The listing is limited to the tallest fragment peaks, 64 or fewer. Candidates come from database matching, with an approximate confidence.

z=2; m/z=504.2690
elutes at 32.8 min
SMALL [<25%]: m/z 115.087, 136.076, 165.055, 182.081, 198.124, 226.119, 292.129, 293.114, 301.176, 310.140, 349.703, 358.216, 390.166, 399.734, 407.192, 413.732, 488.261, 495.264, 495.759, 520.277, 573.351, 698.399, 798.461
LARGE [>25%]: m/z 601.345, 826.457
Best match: RPAYLPQY
Certainty: 99%
Mods: none
Mass error: -0.2 ppm
Intensity explained: 93%
Ions assigned:
136.076	Imm-Y
182.081	y1
198.124	int(PQ-28)
226.119	int(PQ)
292.129	y2-18
293.114	y2-17
301.176	b5^2
310.140	y2
349.703	b6^2
390.166	y3-17
407.192	y3
413.732	b7^2
488.261	b4
495.264	parent-18^2
495.759	parent-17^2
520.277	y4
573.351	a5
601.345	b5
698.399	b6
798.461	a7
826.457	b7

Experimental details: Sample conditions: run type: standard. Acquired with HCD fragmentation. The peptides are synthetic standards.